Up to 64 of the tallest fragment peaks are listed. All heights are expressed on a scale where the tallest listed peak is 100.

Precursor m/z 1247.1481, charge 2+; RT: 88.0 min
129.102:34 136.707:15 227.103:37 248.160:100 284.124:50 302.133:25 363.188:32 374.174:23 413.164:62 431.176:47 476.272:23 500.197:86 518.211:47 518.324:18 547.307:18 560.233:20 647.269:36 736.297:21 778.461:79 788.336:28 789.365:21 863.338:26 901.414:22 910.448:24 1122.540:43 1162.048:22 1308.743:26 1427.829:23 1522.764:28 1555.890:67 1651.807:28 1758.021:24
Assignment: [+27.9949]-TATESFASDPILYRPVAVALDTK
Confidence: 40%
Close rivals: something unlisted, 60%
Peak labels:
248.160 y2 +TK
363.188 y3 +D
476.272 y4 +L
547.307 y5 +A
1555.890 y14
778.461 y14^2
302.133 b3 +[+27.9949]-TAT
431.176 b4 +E
518.211 b5 +S
129.102 y1-H2O
284.124 b3-H2O
413.164 b4-H2O
500.197 b5-H2O
647.269 b6-H2O

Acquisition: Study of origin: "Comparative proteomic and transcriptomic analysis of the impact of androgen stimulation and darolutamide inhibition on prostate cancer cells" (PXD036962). Source organism: Homo sapiens. Recorded for this sample: strain: VCaP; material: prostate cancer cell line. Enzyme used for proteolysis: trypsin. Which instrument and fragmentation? Q Exactive Plus and HCD.